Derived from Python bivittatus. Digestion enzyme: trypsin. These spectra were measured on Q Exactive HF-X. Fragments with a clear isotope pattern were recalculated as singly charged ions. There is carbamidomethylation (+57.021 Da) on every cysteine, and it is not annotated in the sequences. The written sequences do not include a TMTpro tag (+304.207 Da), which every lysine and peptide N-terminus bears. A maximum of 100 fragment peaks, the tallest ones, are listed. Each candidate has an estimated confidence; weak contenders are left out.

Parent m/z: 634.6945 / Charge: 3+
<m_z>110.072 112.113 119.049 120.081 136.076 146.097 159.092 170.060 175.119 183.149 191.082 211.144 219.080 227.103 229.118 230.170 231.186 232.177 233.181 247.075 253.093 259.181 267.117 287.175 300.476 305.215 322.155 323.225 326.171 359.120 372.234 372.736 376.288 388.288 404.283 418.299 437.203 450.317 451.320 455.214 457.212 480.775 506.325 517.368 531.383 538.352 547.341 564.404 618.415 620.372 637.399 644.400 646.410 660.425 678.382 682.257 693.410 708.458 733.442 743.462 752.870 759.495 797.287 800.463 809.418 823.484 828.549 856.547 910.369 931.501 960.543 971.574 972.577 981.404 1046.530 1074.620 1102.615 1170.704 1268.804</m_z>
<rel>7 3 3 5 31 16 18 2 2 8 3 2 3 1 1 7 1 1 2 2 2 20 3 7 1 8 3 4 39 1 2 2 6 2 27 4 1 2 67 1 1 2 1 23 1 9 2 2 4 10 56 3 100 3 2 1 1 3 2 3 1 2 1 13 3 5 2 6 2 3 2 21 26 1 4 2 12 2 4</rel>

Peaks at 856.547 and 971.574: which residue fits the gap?
Difference 115.027, in line with aspartate (D) (residue mass 115.027).

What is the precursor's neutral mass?
Neutral mass: 1901.062 Da; formula: (m/z − 1.00728) × 3.

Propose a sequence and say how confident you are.
VIEPIDMYWK (confident)

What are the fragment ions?
immonium Y at 136.08; immonium W at 159.09; internal PI-CO at 183.15; internal PI at 211.14; internal DM-CO at 219.08; internal EP at 227.10; internal ID at 229.12; internal DM at 247.08; cleaved tag at 305.22; internal PID at 326.17; a(1) at 376.29; b(1) at 404.28; y(1) at 451.32; internal EPID at 455.21; internal PIDM at 457.21; b(2) at 517.37; a(3) at 618.42; y(2)-NH3 at 620.37; y(2) at 637.40; b(3) at 646.41; b(4) at 743.46; y(3) at 800.46; a(5) at 828.55; b(5) at 856.55; y(4) at 931.50; b(6) at 971.57; y(5) at 1046.53; a(7) at 1074.62; b(7) at 1102.62

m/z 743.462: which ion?
It is b(4) at m/z 743.462: the first 4 residues (VIEP), charge 1+.

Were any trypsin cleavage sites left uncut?
Count: 0.

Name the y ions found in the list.
y1, y2, y3, y4 and y5.